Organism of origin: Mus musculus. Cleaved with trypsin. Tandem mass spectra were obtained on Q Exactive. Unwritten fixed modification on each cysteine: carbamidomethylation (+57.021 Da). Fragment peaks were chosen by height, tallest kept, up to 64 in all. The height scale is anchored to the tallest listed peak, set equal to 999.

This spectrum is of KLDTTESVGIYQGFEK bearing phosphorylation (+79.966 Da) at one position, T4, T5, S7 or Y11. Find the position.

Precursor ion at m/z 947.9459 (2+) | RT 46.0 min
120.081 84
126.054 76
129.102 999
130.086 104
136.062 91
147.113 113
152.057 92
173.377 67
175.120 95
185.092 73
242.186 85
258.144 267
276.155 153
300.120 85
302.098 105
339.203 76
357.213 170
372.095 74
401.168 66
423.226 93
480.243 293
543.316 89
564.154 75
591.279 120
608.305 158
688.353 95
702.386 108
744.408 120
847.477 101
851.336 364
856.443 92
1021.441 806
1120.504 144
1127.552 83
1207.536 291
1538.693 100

It sits on Y11: KLDTTESVGIY(ph)QGFEK. Putting the modification on Y11 matches y6+ at 851.336, y8+ at 1021.441 and y9+ at 1120.504; putting it on S7 does not. A fit to y6+ at 851.336, y8+ at 1021.441 and y10+ at 1207.536 is obtained with Y11 and not with T5. The observation of y6+ at 851.336, y8+ at 1021.441 and y10+ at 1207.536 is consistent with Y11 and inconsistent with T4.

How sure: 0.99
Fragment assignments: 120.081 is F immonium; 129.102 is y1-H2O+; 130.086 is y1-NH3+; 147.113 is y1+; 242.186 is b2+; 258.144 is y2-H2O+; 276.155 is y2+; 339.203 is b3-H2O+; 357.213 is b3+; 372.095 is internal-Y(ph)Q; 423.226 is y3+; 480.243 is y4+; 591.279 is y5-NH3+; 608.305 is y5+; 688.353 is b6+; 851.336 is y6+; 856.443 is b8-H2O+; 1021.441 is y8+; 1120.504 is y9+; 1207.536 is y10+; 1538.693 is y13+